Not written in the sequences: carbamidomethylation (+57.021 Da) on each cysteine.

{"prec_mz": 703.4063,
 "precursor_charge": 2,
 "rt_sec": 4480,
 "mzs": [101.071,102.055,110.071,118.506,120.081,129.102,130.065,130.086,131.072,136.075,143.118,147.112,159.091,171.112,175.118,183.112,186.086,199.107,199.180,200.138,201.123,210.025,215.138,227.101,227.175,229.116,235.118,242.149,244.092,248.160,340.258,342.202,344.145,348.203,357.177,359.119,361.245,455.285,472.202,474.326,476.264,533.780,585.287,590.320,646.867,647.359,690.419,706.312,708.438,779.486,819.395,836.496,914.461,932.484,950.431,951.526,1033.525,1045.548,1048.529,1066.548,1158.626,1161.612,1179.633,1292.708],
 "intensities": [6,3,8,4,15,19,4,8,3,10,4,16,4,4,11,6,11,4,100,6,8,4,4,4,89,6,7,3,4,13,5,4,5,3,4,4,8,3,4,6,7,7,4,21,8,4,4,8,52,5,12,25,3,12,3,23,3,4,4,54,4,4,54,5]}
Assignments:
  110.07 Imm-H
  129.10 y1-H2O
  130.09 y1-NH3
  147.11 y1
  199.18 a2
  201.12 LD-CO internal
  215.14 LT internal
  227.18 b2
  229.12 LD internal
  235.12 PH internal
  244.09 DGA internal
  248.16 y2
  340.26 b3
  342.20 LLD internal
  344.15 LDD internal
  348.20 PHL internal
  359.12 DDGA internal
  361.25 y3
  455.29 b4
  474.33 y4
  476.26 y9 2+
  533.78 y10 2+
  590.32 y11 2+
  646.87 y12 2+
  708.44 y6
  836.50 y8
  932.48 b9
  951.53 y9
  1066.55 y10
  1179.63 y11
  1292.71 y12
What it could be: {"ILLDDGAPHLLTK": "very high, 99%"}
Modified residues: none; Formula: C64H108N16O19; Precursor mass error: +0.3 ppm; Share of listed intensity explained: 77%; Protein: Uncharacterized protein (AXG93_4324s1290, A0A176W1P3); Residues: 581-593; Order taken from the database: G6-A7, P8-H9

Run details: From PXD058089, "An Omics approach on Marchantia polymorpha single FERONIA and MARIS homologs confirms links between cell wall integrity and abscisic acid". Origin (species): Marchantia polymorpha. Sample details: run type: fraction series; material: thallus with rhizoids; pooled conditions: Tak-1, Tak-2, Mpfer-1, Mpmri-1; extract: strong cation exchange fractionation; fraction: SCX fraction 8. Peptides were produced with trypsin as the protease. Note that the data were acquired on Q Exactive Plus with HCD fragmentation.